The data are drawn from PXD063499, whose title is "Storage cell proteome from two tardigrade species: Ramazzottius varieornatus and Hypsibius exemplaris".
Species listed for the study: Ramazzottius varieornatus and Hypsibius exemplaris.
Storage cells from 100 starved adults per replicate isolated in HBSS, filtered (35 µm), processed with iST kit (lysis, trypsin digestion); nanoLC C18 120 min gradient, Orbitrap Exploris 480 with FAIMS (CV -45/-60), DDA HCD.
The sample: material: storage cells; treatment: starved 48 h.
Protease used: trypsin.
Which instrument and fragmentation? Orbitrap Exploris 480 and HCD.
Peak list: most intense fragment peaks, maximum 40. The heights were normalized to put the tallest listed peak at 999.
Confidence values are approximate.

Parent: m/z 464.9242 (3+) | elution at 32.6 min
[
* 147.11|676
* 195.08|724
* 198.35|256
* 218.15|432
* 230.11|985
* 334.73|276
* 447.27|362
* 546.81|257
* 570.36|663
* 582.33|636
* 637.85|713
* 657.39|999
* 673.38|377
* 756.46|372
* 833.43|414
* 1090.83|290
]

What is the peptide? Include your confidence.
TQAAQHVSPAALAK
Conf.: confident
Also possible: none found

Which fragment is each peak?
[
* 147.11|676 [y1]
* 195.08|724 [?]
* 198.35|256 [?]
* 218.15|432 [y2]
* 230.11|985 [b2]
* 334.73|276 [?]
* 447.27|362 [y9^2]
* 546.81|257 [y11^2]
* 570.36|663 [y6]
* 582.33|636 [y12^2]
* 637.85|713 [y13-NH3^2]
* 657.39|999 [y7]
* 673.38|377 [?]
* 756.46|372 [y8]
* 833.43|414 [?]
* 1090.83|290 [?]
]

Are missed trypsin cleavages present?
None.

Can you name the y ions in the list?
y1, y2, y6, y7, y8, y9, y11 and y12.